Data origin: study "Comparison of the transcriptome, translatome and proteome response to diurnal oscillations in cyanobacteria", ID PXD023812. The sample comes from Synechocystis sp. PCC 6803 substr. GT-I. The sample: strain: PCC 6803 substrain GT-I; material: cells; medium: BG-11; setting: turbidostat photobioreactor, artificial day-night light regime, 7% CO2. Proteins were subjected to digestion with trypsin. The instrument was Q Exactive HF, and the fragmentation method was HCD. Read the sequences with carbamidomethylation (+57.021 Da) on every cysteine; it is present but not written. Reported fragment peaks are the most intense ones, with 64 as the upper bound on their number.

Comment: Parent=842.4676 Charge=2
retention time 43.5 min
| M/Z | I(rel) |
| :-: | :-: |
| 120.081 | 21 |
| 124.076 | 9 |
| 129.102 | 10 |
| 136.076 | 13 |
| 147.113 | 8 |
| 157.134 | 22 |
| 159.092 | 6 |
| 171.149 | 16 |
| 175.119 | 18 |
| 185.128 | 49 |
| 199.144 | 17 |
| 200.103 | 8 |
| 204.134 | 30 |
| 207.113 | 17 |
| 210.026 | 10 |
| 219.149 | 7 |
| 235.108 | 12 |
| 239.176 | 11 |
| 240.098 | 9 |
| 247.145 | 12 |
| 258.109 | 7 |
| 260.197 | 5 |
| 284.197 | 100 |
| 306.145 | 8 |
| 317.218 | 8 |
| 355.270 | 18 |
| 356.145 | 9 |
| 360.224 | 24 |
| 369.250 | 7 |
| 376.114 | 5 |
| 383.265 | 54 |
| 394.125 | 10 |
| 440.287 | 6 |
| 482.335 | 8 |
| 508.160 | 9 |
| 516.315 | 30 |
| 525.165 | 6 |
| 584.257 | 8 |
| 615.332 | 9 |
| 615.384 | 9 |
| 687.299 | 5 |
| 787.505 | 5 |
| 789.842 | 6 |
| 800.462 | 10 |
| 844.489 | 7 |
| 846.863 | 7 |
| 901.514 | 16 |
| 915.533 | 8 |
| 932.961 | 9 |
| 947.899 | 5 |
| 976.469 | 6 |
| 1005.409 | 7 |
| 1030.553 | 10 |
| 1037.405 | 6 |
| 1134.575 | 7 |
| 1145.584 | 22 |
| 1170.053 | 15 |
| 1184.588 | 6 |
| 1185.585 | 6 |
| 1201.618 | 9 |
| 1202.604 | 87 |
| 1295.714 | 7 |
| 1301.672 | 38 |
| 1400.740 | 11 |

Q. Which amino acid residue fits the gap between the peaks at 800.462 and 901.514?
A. The residue matching the gap of 101.052 is threonine (T), residue mass 101.048.

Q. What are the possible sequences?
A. AIVVVGN[Deamidated]ETGQVGVGVGK
Estimated confidence: 99%
Runners-up: none found

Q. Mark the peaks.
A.
mz,ion
129.10,y1-H2O
147.11,y1
157.13,a2
171.15,int. VV-CO
185.13,b2
199.14,int. VV
204.13,y2
284.20,b3
355.27,a4
360.22,y4
383.27,b4
482.34,b5
516.32,y6
615.38,y7
800.46,y9
901.51,y10
1030.55,y11
1145.58,y12
1184.59,y13-H2O
1185.59,y13-NH3
1202.60,y13
1301.67,y14
1400.74,y15

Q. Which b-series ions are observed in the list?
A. b2, b3, b4 and b5.

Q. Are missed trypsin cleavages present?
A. Missed sites: 0.